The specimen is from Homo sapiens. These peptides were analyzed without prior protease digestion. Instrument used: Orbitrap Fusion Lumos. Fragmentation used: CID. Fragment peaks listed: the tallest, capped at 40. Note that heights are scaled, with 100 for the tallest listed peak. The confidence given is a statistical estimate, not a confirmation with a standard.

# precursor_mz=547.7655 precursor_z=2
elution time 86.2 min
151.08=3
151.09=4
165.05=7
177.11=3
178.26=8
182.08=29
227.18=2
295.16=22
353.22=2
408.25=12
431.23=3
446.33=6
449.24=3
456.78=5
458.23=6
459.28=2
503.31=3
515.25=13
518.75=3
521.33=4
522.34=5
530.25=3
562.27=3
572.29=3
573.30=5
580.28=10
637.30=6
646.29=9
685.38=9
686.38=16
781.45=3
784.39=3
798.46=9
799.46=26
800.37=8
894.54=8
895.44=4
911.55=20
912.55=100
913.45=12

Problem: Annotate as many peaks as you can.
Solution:
  182.08 y1 +Y
  295.16 y2 +L
  458.23 y3 +Y
  515.25 y4 +G
  646.29 y5 +M
  449.24 b4
  580.28 b5 +M
  637.30 b6 +G
  800.37 b7 +Y
  913.45 b8 +L
  431.23 b4-H2O
  562.27 b5-H2O
  895.44 b8-H2O

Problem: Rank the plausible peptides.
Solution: {"FTSIMGYLY": "very strong, 99%"}
Further peaks fit a co-eluting peptide: LLSEELLLY (2+, m/z 546.81): b2 227.18, y3 408.25, y4 521.33, b5 572.29, b6 685.38, b7 798.46, b8 911.55